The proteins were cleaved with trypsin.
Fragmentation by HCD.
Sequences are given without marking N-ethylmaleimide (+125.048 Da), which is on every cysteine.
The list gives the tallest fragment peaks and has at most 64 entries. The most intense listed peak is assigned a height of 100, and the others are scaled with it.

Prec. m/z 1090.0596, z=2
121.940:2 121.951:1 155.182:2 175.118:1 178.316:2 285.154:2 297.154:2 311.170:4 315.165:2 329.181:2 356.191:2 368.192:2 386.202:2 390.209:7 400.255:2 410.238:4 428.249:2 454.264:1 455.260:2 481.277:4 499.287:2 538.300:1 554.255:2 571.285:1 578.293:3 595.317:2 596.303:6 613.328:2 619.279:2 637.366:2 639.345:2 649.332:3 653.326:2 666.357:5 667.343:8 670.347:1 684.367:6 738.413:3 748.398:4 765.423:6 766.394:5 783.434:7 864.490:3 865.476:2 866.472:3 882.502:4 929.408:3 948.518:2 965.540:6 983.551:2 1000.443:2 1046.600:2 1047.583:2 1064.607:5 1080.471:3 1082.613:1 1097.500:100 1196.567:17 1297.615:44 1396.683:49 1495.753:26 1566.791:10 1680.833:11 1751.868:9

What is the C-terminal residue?
Arginine, i.e. R.

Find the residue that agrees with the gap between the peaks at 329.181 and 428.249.
Measured gap 99.068 versus residue mass 99.068: a match to valine (V).

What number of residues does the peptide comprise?
Number of residues: 21.

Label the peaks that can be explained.
175.12: y1+, 390.21: y3+, 619.28: y5+, 929.41: y7+, 1000.44: y8+, 1097.50: y9+, 1196.57: y10+, 1297.62: y11+, 1396.68: y12+, 1495.75: y13+, 1566.79: y14+, 1680.83: y15+, 1751.87: y16+, 329.18: b4+, 428.25: b5+, 499.29: b6+, 613.33: b7+, 684.37: b8+, 783.43: b9+, 882.50: b10+, 983.55: b11+, 1082.61: b12+, 1080.47: y9-NH3+, 311.17: b4-H2O+, 410.24: b5-H2O+, 481.28: b6-H2O+, 595.32: b7-H2O+, 596.30: b7-NH3+, 666.36: b8-H2O+, 667.34: b8-NH3+, 765.42: b9-H2O+, 864.49: b10-H2O+, 865.48: b10-NH3+, 965.54: b11-H2O+, 1064.61: b12-H2O+, 400.26: a5+, 285.15: int(VAN), 315.17: int(GGTV), 356.19: int(VANA), 386.20: int(TVAN)

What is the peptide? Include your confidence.
LGGTVANAVVTVPAYFNDSQR - 99%